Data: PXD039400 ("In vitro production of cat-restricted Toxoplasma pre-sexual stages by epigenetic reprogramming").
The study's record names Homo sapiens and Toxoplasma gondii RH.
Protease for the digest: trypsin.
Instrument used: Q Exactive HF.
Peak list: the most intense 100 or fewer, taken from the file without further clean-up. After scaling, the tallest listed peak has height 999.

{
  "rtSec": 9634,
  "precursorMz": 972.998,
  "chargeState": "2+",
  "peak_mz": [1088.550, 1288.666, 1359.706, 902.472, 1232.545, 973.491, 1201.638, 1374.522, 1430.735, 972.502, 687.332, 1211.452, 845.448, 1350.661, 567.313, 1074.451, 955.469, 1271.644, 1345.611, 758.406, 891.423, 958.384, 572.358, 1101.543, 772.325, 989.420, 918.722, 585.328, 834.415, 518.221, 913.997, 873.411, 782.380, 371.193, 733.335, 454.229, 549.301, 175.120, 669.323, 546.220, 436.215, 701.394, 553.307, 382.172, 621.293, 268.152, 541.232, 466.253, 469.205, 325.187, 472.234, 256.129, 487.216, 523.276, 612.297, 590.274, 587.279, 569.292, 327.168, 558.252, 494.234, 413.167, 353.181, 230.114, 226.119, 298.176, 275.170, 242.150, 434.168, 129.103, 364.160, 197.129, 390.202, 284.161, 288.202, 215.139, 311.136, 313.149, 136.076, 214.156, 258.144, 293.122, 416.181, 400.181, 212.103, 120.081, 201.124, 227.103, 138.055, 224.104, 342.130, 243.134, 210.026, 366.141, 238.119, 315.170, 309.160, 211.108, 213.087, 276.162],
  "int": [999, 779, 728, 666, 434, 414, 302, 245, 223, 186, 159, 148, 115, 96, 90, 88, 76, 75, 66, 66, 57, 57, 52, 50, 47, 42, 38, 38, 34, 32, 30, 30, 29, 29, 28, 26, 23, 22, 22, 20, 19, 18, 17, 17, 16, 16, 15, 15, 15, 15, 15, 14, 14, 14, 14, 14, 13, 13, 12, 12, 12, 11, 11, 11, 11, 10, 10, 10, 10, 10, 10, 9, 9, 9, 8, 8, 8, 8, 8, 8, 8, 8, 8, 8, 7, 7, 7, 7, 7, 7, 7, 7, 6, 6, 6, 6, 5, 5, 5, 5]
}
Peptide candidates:
- VSSGPSAASLWGSGEGGGILR	99%
Calculated mass: 1943.9701 Da
Bond coverage: 11 of 20
Stretches of unproven order: V1-S6, S13-G14, G16-I19
Peak identities:
175.120,y(1)
201.124,int(SL)
212.103,int(SAA-H2O)
230.114,int(SAA)
256.129,b(3)-H2O
288.202,y(2)
313.149,b(4)-H2O
327.168,int(PSAA)
572.358,y(6)
701.394,y(7)
845.448,y(9)
902.472,y(10)
1088.550,y(11)
1201.638,y(12)
1271.644,y(13)-NH3
1288.666,y(13)
1359.706,y(14)
1430.735,y(15)